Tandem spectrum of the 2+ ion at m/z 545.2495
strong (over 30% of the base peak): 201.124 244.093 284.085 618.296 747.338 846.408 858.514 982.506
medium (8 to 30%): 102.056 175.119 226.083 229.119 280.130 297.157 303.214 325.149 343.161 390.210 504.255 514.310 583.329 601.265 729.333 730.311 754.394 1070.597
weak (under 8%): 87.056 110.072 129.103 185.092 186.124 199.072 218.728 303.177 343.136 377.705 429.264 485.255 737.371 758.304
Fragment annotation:
  87.056 immonium N
  102.056 a1
  175.119 y1
  201.124 internal VE-CO
  226.083 b2-H2O
  229.119 internal VE
  244.093 b2
  303.177 y2
  325.149 b3-H2O
  343.161 b3
  390.210 y3
  504.255 y4
  601.265 y5-NH3
  618.296 y5
  729.333 y6-H2O
  730.311 y6-NH3
  747.338 y6
  846.408 y7
Ranked matches:
* ENVENNSQR 99%
PTMs: none; Molecular formula: C41H68N16O19; Calculated monoisotopic mass: 1088.4847 Da; Explained intensity: 60%; Protein match: E3 ubiquitin-protein ligase RLIM (RLIM, Q9NVW2); Taxon: Homo sapiens; Precursor neutral mass: 1088.484 Da; Order taken from the database: E1-N2

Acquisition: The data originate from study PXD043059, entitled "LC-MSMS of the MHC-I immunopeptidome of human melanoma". In terms of species, the sample is from Homo sapiens. Sample details: extract: MHC class I immunoprecipitated peptides. Enzyme: none (no digestion step). The data come from orbitrap.